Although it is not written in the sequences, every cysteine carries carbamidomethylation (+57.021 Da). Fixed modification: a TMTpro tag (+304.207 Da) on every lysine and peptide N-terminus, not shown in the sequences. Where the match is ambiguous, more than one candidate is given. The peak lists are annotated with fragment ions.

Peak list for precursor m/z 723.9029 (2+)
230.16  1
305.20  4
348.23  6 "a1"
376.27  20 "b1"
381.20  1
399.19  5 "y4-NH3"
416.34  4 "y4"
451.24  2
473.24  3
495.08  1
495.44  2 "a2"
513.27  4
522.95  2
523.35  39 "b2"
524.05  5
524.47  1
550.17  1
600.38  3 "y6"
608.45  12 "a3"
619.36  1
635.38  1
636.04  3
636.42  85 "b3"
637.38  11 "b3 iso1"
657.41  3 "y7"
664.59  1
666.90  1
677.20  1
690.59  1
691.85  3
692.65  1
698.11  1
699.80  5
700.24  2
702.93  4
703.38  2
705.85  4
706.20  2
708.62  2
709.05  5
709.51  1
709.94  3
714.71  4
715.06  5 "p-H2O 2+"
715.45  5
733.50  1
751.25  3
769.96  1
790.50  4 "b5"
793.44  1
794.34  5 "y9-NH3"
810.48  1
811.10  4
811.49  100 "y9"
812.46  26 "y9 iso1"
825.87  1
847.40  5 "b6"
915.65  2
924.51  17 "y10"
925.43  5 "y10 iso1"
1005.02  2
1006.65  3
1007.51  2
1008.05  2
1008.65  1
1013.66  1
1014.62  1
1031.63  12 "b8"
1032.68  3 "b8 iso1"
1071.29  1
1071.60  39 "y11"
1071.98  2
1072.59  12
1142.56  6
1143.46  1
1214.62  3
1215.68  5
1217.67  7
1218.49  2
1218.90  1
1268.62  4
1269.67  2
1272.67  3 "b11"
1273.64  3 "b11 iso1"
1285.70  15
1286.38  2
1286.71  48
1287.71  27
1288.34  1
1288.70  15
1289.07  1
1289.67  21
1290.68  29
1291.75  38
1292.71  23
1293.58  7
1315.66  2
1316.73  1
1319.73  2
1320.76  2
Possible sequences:
1. AFIPGGPSPGSR (confidence 0.99)
Mods: only the fixed ones; Mass error: -2.7 ppm

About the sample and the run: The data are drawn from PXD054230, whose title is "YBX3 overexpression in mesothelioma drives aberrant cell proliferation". The material is from Homo sapiens. The sample: material: cultured cells; mixed conditions: mesothelioma patient-derived cell lines 7T, 8T, 13T and healthy primary control cells. The peptides result from digestion with trypsin. Fragmentation was carried out by CID, with Orbitrap Fusion Lumos as the instrument. Fragment masses are of low resolution, good to about 0.5 m/z.